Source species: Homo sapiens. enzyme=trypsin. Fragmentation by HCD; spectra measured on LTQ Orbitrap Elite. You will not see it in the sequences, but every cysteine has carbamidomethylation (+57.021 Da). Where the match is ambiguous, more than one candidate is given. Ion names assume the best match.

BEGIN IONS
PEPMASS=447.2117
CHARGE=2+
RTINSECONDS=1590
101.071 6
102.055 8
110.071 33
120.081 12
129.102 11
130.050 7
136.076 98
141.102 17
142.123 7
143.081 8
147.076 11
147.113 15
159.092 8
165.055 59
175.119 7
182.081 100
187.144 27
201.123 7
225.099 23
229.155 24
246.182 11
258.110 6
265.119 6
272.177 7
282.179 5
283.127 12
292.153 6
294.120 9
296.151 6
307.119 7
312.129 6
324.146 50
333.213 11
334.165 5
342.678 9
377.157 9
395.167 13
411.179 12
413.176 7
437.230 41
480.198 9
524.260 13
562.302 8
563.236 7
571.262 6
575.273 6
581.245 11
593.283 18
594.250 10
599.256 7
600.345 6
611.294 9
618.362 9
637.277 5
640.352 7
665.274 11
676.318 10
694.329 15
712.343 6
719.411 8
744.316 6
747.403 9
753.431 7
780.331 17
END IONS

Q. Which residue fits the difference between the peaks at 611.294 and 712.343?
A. Observed difference: 101.049. Matching residue: threonine (T). Residue mass: 101.048.

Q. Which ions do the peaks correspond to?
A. 182.081: y1, 283.127: y2, 594.250: y5, 780.331: y6, 437.230: b3, 524.260: b4, 611.294: b5, 712.343: b6, 265.119: y2-H2O, 593.283: b5-H2O, 694.329: b6-H2O, 272.177: a2, 225.099: internal HS, 294.120: internal HSS-H2O, 296.151: internal WH-CO, 312.129: internal HSS, 324.146: internal WH, 411.179: internal WHS, 413.176: internal HSST, 110.071: imm(H), 136.076: imm(Y), 159.092: imm(W)

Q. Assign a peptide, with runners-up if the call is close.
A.
  IWHSSTY, probability 0.99

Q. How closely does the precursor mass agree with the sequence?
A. Theoretical m/z 447.2112; mass error +1.0 ppm.

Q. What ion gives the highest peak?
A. That's y1 at m/z 182.081, in other words the last residue (Y), charge 1+.

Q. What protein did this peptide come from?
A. Coatomer subunit beta' (COPB2, P35606), residues 255 to 261.

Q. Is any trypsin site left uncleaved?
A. The peptide contains none.